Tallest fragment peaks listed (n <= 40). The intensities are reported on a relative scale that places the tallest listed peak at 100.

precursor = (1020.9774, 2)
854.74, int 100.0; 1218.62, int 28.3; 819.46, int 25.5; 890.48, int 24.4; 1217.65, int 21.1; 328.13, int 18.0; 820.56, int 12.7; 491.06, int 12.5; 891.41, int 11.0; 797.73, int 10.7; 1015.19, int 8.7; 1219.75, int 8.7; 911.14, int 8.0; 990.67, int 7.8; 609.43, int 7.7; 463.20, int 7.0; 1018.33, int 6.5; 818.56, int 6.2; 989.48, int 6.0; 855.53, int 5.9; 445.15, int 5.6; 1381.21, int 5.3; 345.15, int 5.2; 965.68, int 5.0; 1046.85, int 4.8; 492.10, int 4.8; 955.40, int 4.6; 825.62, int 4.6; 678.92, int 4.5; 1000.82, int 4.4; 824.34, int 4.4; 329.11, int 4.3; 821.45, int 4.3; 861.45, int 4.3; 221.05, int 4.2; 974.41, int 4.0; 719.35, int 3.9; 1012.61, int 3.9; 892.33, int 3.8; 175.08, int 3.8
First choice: YGLPN[+0.9840]DYPMVAPNYAAQR - likely, 80% / something else - unlikely, 20%
Observed mass: 2039.940 Da
Peak identities:
854.74, int 100.0 y15(2+); 1218.62, int 28.3 unassigned; 819.46, int 25.5 y7; 890.48, int 24.4 y8; 1217.65, int 21.1 y11; 328.13, int 18.0 unassigned; 820.56, int 12.7 y7 iso1; 491.06, int 12.5 unassigned; 891.41, int 11.0 y8 iso1; 797.73, int 10.7 unassigned; 1015.19, int 8.7 unassigned; 1219.75, int 8.7 unassigned; 911.14, int 8.0 y16(2+); 990.67, int 7.8 unassigned; 609.43, int 7.7 y11(2+); 463.20, int 7.0 unassigned; 1018.33, int 6.5 unassigned; 818.56, int 6.2 unassigned; 989.48, int 6.0 y9; 855.53, int 5.9 unassigned; 445.15, int 5.6 y4; 1381.21, int 5.3 unassigned; 345.15, int 5.2 unassigned; 965.68, int 5.0 unassigned; 1046.85, int 4.8 unassigned; 492.10, int 4.8 unassigned; 955.40, int 4.6 unassigned; 825.62, int 4.6 unassigned; 678.92, int 4.5 unassigned; 1000.82, int 4.4 unassigned; 824.34, int 4.4 b7; 329.11, int 4.3 unassigned; 821.45, int 4.3 unassigned; 861.45, int 4.3 unassigned; 221.05, int 4.2 b2; 974.41, int 4.0 unassigned; 719.35, int 3.9 unassigned; 1012.61, int 3.9 unassigned; 892.33, int 3.8 unassigned; 175.08, int 3.8 y1

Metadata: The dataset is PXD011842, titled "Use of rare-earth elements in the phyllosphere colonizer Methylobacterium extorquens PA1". Material from Methylorubrum extorquens PA1 was analysed. The sample: strain: PA1; material: bacterial cells. The proteins underwent trypsin digestion. Peptides were fragmented with HCD and the spectra were recorded on Orbitrap Fusion. Fragment masses are of low resolution, good to about 0.5 m/z.